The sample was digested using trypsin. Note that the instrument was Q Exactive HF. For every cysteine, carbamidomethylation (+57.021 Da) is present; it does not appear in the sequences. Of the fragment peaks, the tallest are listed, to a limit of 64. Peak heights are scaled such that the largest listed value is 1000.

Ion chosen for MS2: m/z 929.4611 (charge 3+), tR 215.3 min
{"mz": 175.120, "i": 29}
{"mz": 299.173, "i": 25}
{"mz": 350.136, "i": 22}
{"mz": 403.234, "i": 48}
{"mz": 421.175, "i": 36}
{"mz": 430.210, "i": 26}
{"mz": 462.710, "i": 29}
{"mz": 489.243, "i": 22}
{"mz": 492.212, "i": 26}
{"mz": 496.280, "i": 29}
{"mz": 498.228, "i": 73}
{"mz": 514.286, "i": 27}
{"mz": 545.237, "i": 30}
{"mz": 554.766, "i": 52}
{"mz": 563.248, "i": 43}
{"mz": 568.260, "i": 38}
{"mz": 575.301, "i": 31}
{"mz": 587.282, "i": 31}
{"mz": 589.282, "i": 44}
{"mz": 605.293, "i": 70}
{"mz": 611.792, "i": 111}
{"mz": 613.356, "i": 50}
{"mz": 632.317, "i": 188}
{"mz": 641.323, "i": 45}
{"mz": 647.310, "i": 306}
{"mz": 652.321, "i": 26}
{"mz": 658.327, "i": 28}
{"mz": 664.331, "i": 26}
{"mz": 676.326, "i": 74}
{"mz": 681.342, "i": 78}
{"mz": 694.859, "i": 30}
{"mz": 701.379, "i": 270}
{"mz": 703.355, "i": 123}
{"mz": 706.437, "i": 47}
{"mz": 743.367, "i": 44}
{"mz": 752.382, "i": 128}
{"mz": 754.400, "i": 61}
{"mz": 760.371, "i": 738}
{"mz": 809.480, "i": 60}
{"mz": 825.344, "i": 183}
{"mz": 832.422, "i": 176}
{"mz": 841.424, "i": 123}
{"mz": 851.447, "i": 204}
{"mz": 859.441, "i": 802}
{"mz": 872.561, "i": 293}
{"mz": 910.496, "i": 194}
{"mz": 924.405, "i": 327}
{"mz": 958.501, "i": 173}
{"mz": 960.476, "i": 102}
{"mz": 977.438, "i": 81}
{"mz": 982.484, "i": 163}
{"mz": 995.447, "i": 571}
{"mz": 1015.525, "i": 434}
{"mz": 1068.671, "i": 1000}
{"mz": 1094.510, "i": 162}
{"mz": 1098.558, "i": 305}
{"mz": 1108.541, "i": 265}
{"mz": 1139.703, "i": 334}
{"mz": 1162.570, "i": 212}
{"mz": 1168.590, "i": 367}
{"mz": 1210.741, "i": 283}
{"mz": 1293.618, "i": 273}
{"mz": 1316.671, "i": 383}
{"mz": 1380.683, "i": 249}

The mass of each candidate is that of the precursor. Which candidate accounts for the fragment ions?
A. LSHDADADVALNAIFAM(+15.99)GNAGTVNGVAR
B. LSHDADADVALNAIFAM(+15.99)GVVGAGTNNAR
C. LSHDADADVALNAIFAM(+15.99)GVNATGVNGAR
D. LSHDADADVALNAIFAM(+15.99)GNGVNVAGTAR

Answer: B, LSHDADADVALNAIFAM(+15.99)GVVGAGTNNAR.

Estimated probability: 0.99
Marked peaks:
y_1	175.120
int. ALN	299.173
int. AIFA	403.234
b_9++	462.710
b_10++	498.228
b_11++	554.766
y_5	575.301
b_12++	611.792
y_6	632.317
b_13++	647.310
y_7	703.355
y_8	760.371
b_8	825.344
y_9-H2O	841.424
y_9	859.441
b_9	924.405
y_10	958.501
b_10-H2O	977.438
b_10	995.447
y_11	1015.525
b_11	1108.541
y_12	1162.570
b_13	1293.618
y_14-CH4SO	1316.671
y_14	1380.683
Looks chimeric with: AMLHDIAVMTGGQVVTEETGGSLEDAHQMPQMLGR, charge 4, m/z 928.19; its peaks: b_5 568.260, b_6 681.342, y_6 701.379, b_7 752.382, y_7 832.422, b_8 851.447, y_8 960.476, b_9 982.484